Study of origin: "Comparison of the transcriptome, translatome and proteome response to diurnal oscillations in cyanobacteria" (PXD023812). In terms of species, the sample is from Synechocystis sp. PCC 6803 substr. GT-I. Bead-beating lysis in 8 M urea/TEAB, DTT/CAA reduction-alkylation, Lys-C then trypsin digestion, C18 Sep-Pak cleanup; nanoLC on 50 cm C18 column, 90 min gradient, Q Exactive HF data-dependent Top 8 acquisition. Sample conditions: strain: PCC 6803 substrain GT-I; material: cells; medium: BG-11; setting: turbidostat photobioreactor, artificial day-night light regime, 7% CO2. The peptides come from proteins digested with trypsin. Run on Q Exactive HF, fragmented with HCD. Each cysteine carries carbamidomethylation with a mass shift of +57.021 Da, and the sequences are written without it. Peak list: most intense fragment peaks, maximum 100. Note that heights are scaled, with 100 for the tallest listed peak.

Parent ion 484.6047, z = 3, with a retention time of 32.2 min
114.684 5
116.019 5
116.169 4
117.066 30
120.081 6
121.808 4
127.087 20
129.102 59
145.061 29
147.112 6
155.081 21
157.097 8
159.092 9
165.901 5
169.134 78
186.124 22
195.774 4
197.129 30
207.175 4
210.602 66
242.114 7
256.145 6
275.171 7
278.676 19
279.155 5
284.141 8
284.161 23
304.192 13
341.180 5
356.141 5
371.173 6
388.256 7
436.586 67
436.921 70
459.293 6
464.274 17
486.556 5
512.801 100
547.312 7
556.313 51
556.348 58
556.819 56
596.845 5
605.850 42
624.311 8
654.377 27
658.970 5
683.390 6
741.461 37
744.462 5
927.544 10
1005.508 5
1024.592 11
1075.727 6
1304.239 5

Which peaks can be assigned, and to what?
[(117.066, "a2"), (127.087, "int GP-CO"), (129.102, "y1-H2O"), (145.061, "b2"), (147.112, "y1"), (155.081, "int GP"), (159.092, "imm. W"), (169.134, "int PV-CO"), (186.124, "int GK"), (197.129, "int PV"), (242.114, "b3"), (256.145, "int PW-CO"), (275.171, "y3"), (278.676, "y6^2+"), (284.141, "int PW"), (284.161, "int PVS"), (341.180, "b4"), (371.173, "int SPW"), (388.256, "y4"), (436.586, "y13^3+"), (436.921, "y13^3+ M+1"), (459.293, "y5"), (464.274, "y9^2+"), (512.801, "y10^2+"), (547.312, "y11-H2O^2+"), (556.313, "y11^2+"), (556.348, "y6"), (556.819, "y11^2+ M+1"), (596.845, "y12-H2O^2+"), (605.850, "y12^2+"), (624.311, "int PVSPWG"), (654.377, "y13^2+"), (741.461, "y8"), (927.544, "y9"), (1024.592, "y10")]

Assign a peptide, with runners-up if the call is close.
1. SGPVSPWGKPALGAK, probability 99%